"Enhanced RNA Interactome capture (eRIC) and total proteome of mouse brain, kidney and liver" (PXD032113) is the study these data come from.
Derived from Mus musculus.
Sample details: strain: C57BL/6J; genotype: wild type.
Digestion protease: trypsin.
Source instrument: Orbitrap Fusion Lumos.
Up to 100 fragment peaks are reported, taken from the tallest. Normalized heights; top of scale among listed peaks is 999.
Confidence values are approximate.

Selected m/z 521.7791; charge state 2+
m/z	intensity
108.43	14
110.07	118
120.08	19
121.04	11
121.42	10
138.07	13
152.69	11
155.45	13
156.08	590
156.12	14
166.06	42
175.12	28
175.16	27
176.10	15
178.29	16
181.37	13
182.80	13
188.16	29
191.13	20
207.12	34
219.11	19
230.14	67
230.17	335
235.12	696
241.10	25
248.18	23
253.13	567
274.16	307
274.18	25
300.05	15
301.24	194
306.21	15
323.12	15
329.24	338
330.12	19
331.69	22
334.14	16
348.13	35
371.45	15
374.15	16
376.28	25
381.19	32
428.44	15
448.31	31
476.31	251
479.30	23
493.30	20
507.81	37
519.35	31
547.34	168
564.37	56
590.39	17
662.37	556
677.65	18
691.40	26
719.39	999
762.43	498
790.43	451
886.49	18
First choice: (tmt)-VFADGAPH
Estimated confidence: secure
Could also be: -
Modified residues: a TMT 6/10/11-plex tag on the N-terminus
Formula: C45[13C]4H72N11[15N]O13
Share of listed intensity explained: 84%
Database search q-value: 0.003
Precursor neutral mass: 1041.544 Da
Order not fixed by the main ion series: none
Peak labels: immonium H at 110.07; immonium F at 120.08; y1-H2O at 138.07; y1 at 156.08; int FA at 219.11; tag ion at 230.17; y2-H2O at 235.12; y2 at 253.13; a1 at 301.24; b1 at 329.24; int FAD at 334.14; y4 at 381.19; a2 at 448.31; b2 at 476.31; a3 at 519.35; b3 at 547.34; b4 at 662.37; a5 at 691.40; b5 at 719.39; a6 at 762.43; b6 at 790.43